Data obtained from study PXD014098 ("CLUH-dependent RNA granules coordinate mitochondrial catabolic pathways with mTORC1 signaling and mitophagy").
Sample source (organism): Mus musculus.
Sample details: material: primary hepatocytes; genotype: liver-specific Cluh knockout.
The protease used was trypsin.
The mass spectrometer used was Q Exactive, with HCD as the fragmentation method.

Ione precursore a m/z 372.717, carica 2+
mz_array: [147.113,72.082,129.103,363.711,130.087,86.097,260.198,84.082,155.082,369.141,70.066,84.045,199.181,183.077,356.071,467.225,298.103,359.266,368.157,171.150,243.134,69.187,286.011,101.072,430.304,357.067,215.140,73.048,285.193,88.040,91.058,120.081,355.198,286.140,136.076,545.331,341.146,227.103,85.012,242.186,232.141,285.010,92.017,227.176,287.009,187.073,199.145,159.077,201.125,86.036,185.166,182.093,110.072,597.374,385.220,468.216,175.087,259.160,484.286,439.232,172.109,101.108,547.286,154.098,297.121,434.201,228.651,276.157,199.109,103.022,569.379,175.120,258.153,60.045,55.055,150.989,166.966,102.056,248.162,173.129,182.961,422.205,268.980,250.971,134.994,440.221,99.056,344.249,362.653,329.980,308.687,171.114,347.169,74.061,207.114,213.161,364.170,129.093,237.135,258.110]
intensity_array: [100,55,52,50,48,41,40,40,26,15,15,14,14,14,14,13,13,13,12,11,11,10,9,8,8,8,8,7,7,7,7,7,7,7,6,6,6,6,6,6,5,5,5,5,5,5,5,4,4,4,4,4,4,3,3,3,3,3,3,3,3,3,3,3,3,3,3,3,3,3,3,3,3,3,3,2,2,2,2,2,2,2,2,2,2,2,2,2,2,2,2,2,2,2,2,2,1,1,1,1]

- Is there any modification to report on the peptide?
  No, nothing to report.

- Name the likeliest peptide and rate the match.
  QADAVLK, confident

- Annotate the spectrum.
  y1 (147.113), imm(V) (72.082), y1-H2O (129.103), prec-H2O++ (363.711), y1-NH3 (130.087), imm(L/I) (86.097), y2 (260.198), imm(K-NH3) (84.082), b4-NH3 (369.141), imm(Q-NH3) (84.045), b2-NH3 (183.077), b5-H2O (467.225), b3-NH3 (298.103), y3 (359.266), b4-H2O (368.157), a1 (101.072), y4 (430.304), imm(D) (88.040), internal DAV (286.140), y5 (545.331), y2-H2O (242.186), internal AD (187.073), internal AD-CO (159.077), internal VL-CO (185.166), b2-H2O (182.093), a2 (172.109), imm(K) (101.108), b3-H2O (297.121), y6++ (308.687), internal AV (171.114), internal VL (213.161), internal ADA (258.110)

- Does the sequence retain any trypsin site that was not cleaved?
  None.

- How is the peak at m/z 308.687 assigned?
  The signal at m/z 308.687 is annotated y6++: the last 6 residues (ADAVLK), charge 2+.